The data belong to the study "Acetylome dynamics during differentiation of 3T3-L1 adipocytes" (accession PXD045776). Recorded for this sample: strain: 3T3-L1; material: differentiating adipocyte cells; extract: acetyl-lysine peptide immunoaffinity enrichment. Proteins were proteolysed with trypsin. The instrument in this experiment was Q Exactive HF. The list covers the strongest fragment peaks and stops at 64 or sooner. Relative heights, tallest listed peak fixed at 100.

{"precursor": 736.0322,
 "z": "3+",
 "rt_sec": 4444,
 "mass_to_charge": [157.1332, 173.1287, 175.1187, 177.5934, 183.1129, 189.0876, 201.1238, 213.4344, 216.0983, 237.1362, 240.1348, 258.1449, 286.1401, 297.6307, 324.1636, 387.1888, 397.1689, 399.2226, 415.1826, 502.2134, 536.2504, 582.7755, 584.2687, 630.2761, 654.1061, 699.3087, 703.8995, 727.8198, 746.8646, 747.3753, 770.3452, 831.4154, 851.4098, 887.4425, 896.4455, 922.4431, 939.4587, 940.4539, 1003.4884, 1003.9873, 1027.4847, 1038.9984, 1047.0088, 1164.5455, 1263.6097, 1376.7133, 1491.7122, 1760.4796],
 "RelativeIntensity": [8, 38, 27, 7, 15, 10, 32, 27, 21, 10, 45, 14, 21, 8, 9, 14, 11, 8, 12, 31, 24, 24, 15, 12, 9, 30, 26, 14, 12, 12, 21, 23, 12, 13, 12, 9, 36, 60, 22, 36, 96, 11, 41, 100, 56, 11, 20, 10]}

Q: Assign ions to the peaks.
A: {"175.1187": "y1 +R", "536.2504": "y4 +TME", "699.3087": "y5 +Y", "770.3452": "y6 +A", "940.4539": "y8 +GL", "1027.4847": "y9 +S", "1164.5455": "y10 +H", "582.7755": "y10++", "1263.6097": "y11 +V", "1376.7133": "y12 +I", "1491.7122": "y13 +D", "831.4154": "y14++ +K[Acetyl]", "939.4587": "y16++ +SE", "1003.4884": "y18++ +GA", "1047.0088": "y19++ +S", "201.1238": "b2 +IS", "258.1449": "b3 +G", "922.4431": "y8-H2O", "887.4425": "y15-NH3++", "183.1129": "b2-H2O", "240.1348": "b3-H2O", "173.1287": "a2", "216.0983": "internal SGA", "237.1362": "internal VH", "286.1401": "internal K[Acetyl]D", "324.1636": "internal VHS", "387.1888": "internal SEK[Acetyl]", "397.1689": "internal EK[Acetyl]D-H2O", "399.2226": "internal K[Acetyl]DI", "415.1826": "internal EK[Acetyl]D", "502.2134": "internal SEK[Acetyl]D", "1003.9873": "y18++ isotope"}

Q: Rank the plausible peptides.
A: ISGASEK[Acetyl]DIVHSGLAYTMER
Assignment confidence: 99%

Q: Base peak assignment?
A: The ion at m/z 1164.5455 is y10, corresponding to the last 10 residues (HSGLAYTMER), charge 1+.